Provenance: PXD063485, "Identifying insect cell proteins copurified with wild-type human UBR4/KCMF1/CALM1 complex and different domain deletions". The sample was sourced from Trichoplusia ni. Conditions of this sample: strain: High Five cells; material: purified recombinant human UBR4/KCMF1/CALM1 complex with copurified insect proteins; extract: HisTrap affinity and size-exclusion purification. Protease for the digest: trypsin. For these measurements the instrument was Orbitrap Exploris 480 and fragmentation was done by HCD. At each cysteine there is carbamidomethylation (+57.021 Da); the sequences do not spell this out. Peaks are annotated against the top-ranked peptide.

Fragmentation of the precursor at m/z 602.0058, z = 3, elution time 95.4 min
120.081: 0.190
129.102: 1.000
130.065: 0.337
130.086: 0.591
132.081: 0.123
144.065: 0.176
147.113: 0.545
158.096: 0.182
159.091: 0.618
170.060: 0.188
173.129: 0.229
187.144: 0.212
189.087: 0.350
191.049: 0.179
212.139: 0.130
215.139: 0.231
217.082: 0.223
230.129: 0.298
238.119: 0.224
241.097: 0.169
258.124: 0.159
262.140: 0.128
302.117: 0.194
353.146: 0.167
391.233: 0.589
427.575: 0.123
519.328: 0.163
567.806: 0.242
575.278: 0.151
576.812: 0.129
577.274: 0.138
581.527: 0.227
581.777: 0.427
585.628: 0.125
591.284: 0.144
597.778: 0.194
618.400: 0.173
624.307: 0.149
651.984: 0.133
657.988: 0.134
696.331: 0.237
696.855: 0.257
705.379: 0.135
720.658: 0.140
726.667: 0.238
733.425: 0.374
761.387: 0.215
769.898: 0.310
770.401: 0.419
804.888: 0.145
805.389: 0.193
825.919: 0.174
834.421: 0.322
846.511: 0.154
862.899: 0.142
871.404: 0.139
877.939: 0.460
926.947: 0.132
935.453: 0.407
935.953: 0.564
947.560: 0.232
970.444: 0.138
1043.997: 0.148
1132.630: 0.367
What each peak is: [(147.113, "y1 +K"), (391.233, "y3 +PF"), (519.328, "y4 +K"), (618.400, "y5 +V"), (733.425, "y6 +D"), (846.511, "y7 +I"), (947.560, "y8 +T"), (1132.630, "y10 +GQ"), (258.124, "b2 +WA"), (129.102, "y1-18"), (130.086, "y1-17"), (230.129, "a2"), (120.081, "imm. F"), (159.091, "imm. W")]
Peptide matches:
1. WATLSIGQTIDVKPFK (almost certain)
Modified residues: none; Theoretical neutral mass: 1802.9931 Da; Error: +1.4 ppm; Cleavages seen: 9 of 15; Protein: Vesicle-fusing ATPase (LOC113502529, A0A7E5WHV4); Protein's organism: Trichoplusia ni; Observed mass: 1802.996 Da